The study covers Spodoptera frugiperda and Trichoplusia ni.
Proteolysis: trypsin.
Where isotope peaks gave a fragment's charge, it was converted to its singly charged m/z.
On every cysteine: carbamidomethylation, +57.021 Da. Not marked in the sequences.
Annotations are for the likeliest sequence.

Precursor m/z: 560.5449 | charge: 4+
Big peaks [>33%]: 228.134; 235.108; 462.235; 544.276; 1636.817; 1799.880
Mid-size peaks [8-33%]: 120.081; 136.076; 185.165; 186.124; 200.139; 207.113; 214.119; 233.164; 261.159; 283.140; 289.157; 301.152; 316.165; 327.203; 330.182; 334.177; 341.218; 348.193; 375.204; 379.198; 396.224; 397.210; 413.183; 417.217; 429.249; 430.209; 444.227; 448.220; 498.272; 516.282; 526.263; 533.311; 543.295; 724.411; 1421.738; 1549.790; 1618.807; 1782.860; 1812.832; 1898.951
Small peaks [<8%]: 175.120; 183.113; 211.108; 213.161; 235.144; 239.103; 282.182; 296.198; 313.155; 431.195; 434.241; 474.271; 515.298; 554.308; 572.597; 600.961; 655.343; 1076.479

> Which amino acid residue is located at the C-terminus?
R, that is, arginine.

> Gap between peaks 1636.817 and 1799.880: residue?
The residue mass of tyrosine (Y) is 163.063, which matches the gap of 163.063.

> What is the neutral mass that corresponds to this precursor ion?
2238.150 Da [(m/z − 1.00728) × 4].

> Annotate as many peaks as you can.
1799.880 (y15), 1636.817 (y14), 228.134 (b2), 1898.951 (y16), 327.203 (internal-NLV), 1421.738 (y12), 1549.790 (y13), 136.076 (Imm-Y), 341.218 (b3), 200.139 (a2), 724.411 (y6), 1618.807 (y14-H2O), 1782.860 (y15-NH3), 554.308 (y4), 211.108 (b2-NH3), 175.120 (y1)

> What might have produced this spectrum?
INLVYSQSRPNQDGLEHIR
Probability: 99%

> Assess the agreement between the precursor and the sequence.
Calculated m/z: 560.5449; error: 0.0 ppm.